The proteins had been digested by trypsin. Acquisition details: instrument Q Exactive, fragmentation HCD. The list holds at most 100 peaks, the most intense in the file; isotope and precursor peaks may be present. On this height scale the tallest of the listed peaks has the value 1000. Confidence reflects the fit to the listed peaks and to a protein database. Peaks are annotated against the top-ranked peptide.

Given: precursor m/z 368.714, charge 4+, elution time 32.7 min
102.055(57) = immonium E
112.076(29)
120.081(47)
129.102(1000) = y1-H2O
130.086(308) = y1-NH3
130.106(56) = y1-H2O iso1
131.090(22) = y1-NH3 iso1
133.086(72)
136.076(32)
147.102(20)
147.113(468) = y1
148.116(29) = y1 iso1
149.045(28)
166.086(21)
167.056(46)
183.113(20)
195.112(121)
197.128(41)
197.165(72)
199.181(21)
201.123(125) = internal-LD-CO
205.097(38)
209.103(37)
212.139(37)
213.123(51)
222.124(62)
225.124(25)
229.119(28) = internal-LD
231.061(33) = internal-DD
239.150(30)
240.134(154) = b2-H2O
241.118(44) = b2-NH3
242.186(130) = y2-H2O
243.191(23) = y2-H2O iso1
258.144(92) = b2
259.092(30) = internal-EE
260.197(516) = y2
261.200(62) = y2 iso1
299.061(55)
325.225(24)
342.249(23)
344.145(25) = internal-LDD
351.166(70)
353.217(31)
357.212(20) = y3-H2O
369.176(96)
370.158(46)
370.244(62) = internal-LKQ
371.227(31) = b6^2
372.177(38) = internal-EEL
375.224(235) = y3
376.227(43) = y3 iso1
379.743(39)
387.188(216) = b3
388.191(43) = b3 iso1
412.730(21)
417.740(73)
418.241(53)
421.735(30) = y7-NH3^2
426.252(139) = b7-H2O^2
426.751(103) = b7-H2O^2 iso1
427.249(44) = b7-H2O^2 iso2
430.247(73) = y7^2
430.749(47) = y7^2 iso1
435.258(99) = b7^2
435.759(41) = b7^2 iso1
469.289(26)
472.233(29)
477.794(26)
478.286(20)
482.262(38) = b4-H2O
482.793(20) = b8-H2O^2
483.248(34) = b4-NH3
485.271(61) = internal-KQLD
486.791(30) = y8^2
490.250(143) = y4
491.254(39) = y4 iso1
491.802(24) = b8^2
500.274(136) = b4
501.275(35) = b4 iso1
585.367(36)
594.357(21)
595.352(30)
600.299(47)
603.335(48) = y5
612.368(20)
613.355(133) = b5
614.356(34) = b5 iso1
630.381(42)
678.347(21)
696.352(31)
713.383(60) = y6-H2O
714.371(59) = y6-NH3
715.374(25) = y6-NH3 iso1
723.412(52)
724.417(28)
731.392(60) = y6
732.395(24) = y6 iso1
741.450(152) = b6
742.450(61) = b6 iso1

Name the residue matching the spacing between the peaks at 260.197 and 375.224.
The peaks are 115.027 apart, matching aspartate (D) with residue mass 115.027.

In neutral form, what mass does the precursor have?
The neutral mass is 1470.827 Da, from (m/z − 1.00728) × 4.

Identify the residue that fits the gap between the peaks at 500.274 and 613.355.
Delta = 113.081; match: leucine or isoleucine (L/I) (residue mass 113.084).

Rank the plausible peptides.
KEELLKQLDDLK, probability 0.99